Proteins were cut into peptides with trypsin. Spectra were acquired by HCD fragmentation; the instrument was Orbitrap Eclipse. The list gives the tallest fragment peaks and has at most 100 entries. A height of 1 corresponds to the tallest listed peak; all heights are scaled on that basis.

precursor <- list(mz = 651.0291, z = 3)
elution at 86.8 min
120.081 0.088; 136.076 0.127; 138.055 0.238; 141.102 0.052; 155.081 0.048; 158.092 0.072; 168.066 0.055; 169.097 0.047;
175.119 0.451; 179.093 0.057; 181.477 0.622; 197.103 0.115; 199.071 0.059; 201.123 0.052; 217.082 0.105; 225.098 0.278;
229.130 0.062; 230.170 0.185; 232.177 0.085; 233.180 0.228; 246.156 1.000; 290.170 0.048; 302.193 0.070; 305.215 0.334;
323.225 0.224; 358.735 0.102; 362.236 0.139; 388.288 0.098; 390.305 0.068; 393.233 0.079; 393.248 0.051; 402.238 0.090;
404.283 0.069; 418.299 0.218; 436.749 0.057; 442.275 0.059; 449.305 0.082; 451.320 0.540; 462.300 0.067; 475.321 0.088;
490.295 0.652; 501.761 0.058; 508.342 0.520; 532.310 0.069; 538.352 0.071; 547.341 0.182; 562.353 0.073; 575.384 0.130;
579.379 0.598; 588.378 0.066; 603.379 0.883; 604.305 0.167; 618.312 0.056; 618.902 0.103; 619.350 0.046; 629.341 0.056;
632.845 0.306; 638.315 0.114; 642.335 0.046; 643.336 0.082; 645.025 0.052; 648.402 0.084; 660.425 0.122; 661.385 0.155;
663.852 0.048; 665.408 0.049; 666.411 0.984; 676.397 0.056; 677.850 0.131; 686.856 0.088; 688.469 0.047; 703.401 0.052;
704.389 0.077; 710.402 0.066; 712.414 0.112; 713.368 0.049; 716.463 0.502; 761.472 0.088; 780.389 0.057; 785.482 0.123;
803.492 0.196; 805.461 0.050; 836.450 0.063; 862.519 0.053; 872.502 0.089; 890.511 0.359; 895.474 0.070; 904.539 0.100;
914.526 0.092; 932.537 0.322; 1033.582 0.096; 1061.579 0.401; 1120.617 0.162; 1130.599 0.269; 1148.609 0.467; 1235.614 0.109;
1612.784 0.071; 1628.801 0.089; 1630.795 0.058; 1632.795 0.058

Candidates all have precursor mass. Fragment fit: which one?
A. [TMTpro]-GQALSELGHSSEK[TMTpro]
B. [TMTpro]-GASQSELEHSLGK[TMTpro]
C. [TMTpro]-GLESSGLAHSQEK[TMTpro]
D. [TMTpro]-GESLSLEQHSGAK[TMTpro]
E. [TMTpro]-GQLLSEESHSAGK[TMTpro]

Choice E ([TMTpro]-GQLLSEESHSAGK[TMTpro]). Matched ions (b and y): 4 for A, 3 for B, 3 for C, 8 for D and 17 for E.

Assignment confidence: very strong
Marked peaks:
197.103  internal SH-CO
199.071  internal SE-H2O
201.123  internal LS
217.082  internal SE
225.098  internal SH
305.215  tag ion
362.236  b1
393.233  y5-H2O^2
402.238  y5^2
436.749  y6-H2O^2
451.320  y1
462.300  a2
490.295  b2
501.761  y7-NH3^2
508.342  y2
562.353  y3-NH3
575.384  a3
579.379  y3
603.379  b3
618.312  y9^2
643.336  b9^2
645.025  p-H2O^3
648.402  y4-H2O
666.411  y4
677.850  b10-H2O^2
686.856  b10^2
688.469  a4
713.368  b11-H2O^2
716.463  b4
785.482  b5-H2O
803.492  b5
904.539  a6
914.526  b6-H2O
932.537  b6
1033.582  a7
1061.579  b7
1120.617  a8
1130.599  b8-H2O
1148.609  b8
1235.614  y9